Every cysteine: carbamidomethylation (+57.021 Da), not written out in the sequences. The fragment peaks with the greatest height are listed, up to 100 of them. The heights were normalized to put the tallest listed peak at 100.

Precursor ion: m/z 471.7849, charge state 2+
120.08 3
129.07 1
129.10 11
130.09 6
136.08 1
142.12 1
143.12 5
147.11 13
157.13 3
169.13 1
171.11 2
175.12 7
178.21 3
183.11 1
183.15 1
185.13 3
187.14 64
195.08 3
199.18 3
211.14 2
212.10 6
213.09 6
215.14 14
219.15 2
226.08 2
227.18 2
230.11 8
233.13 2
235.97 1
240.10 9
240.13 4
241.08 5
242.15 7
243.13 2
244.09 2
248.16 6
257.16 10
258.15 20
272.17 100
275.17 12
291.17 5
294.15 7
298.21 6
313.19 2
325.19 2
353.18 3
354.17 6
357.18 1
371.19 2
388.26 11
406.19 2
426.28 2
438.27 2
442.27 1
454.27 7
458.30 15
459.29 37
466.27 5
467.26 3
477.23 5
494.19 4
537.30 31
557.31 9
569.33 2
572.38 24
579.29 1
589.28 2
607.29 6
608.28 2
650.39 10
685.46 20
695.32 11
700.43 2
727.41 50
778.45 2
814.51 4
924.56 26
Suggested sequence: QELLAIQK (high, 99%)
Modifications: none
Chemical formula: C42H75N11O13
Monoisotopic mass: 941.5546 Da
Precursor mass error: +0.7 ppm
Share of listed intensity explained: 38%
Cleavages seen: 7 of 7
Source protein: Uncharacterized protein LOC113508089 (LOC113508089, A0A7E5X397)
Organism: Trichoplusia ni
Measured neutral mass: 941.555 Da
Order not fixed by the main ion series: none
Ions assigned:
459.29 → y4
537.30 → b5-18
572.38 → y5
685.46 → y6
258.15 → y2-17
147.11 → y1
275.17 → y2
388.26 → y3
129.10 → y1-18
257.16 → y2-18
650.39 → b6-18
240.10 → b2-18
230.11 → a2
130.09 → y1-17
354.17 → b3-17
298.21 → internal-LLA
241.08 → b2-17
466.27 → b4-18
814.51 → y7
353.18 → b3-18
371.19 → b3
313.19 → internal-AIQ
778.45 → b7-18
442.27 → y4-17

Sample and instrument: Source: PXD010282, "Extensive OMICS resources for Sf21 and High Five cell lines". The study covers Spodoptera frugiperda and Trichoplusia ni. The sample: strain: High Five; material: cells; extract: tryptic peptides, high pH reversed-phase prefractionated; method: MaxQuant Andromeda peak list, HCD FTMS. The digestion used trypsin. Multiply charged fragments may be listed at their singly charged m/z, since the data were charge-deconvoluted.